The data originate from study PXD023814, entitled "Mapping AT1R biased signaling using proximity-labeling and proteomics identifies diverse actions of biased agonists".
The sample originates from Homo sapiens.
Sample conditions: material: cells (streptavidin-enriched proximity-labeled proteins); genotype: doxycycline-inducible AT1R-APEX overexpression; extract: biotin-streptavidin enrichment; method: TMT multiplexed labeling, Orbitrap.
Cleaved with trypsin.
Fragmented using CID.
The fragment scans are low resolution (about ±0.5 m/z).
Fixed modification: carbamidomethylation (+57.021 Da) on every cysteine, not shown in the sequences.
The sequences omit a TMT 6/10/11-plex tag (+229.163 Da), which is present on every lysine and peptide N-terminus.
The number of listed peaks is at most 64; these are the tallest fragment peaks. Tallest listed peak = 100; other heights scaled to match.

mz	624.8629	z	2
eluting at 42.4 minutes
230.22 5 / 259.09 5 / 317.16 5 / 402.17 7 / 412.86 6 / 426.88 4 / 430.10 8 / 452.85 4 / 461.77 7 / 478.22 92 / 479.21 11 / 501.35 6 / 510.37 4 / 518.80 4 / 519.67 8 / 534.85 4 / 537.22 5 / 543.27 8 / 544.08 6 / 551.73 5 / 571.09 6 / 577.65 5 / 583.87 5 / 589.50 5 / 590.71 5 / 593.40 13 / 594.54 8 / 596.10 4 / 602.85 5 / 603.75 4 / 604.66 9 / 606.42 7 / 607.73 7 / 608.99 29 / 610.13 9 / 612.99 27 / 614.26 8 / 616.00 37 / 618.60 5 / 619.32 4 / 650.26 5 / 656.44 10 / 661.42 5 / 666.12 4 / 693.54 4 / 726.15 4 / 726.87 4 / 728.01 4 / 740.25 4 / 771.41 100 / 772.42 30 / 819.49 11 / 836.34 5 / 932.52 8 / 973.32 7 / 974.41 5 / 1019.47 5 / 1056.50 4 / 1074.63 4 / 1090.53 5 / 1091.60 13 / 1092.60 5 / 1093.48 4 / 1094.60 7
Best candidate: SILLDMATR (prob. 0.99)
Modifications: only the fixed ones
Molecular formula: C51[13C]4H98N13[15N]O16S
Error: +0.2 ppm
Share of listed intensity explained: 51%
Backbone bonds with an ion: 6 of 8
Stretches of unproven order: M6-T8
Annotation:
259.09,y2-NH3
317.16,b1
478.22,y4
479.21,y4 isotope
543.27,b3
593.40,y5
616.00,prec-H2O++
656.44,b4
771.41,b5
772.42,b5 isotope
819.49,y7
932.52,y8
1056.50,b8-H2O
1074.63,b8